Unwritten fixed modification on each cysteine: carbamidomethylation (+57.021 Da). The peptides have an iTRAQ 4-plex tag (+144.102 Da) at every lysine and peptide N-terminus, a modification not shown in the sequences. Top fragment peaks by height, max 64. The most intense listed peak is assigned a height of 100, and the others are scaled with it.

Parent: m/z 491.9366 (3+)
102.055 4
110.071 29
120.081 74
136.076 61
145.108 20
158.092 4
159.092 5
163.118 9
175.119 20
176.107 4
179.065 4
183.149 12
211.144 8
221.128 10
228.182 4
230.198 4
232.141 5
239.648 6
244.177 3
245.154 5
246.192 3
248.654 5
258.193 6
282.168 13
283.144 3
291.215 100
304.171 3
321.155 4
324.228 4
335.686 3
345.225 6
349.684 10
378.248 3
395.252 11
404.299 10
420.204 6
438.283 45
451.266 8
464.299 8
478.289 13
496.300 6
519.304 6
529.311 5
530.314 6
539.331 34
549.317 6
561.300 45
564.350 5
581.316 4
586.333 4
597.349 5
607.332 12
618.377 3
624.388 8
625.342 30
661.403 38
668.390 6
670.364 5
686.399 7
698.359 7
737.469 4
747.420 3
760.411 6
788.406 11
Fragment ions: y1 +K (291.215), y2 +F (438.283), y3 +T (539.331), y4 +F (686.399), b1 +H (282.168), b2 +L (395.252), b3 +T (496.300), b3²⁺ (248.654), b4 +E (625.342), b5 +Y (788.406), y4-H2O (668.390), b3-H2O (478.289), b3-H2O²⁺ (239.648), b4-H2O (607.332), b4-H2O²⁺ (304.171), a4 (597.349), a5 (760.411), imm(E) (102.055), imm(H) (110.071), imm(F) (120.081), imm(Y) (136.076), whole tag (145.108)
Likeliest peptide: HLTEYFTFK - secure
Calculated mass: 1472.7907 Da; Precursor mass error: -1.9 ppm; Share of listed intensity explained: 61%; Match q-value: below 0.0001; Measured neutral mass: 1472.788 Da; Stretches of unproven order: none

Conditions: The sample is from Mus musculus. Enzyme used for proteolysis: trypsin. Run on Q Exactive.